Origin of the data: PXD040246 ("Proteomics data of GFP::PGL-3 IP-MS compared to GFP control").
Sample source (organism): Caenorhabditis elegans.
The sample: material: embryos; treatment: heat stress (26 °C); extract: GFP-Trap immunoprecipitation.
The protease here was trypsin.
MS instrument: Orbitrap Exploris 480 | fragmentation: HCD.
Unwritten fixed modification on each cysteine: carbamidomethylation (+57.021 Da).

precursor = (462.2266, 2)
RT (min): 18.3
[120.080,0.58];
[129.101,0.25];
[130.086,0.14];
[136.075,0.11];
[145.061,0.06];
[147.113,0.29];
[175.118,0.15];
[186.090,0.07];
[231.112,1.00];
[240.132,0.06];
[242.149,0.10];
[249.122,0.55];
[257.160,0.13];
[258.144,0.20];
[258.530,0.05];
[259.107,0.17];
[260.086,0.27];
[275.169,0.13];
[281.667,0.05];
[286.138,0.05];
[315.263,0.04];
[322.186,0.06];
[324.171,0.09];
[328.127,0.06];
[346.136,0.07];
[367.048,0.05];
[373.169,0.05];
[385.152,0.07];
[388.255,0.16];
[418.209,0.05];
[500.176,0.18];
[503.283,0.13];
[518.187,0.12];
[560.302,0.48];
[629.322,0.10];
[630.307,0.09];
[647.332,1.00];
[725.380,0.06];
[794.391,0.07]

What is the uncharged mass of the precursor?
A neutral mass of 922.439 Da follows from (m/z − 1.00728) × 2.

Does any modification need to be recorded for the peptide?
None to report.

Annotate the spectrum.
y1	147.113
y2	275.169
y3	388.255
y4	503.283
y5	560.302
y6	647.332
y6++	324.171
y7	794.391
y1-H2O	129.101
y1-NH3	130.086
y2-H2O	257.160
y2-NH3	258.144
y6-H2O	629.322
y6-NH3	630.307
b2-H2O	259.107
b3-H2O	346.136
b5-H2O	518.187
a2	249.122
internal-SG	145.061
internal-LQ	242.149
internal-SGD	260.086
internal-GDL	286.138
internal-SGDL	373.169
imm F	120.080

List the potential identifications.
#1 EFSGDLQK - 0.99

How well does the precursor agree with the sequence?
Calculated m/z: 462.2271; error: -1.0 ppm.

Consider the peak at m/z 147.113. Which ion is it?
m/z 147.113 corresponds to y1, i.e. the last residue (K), charge 1+.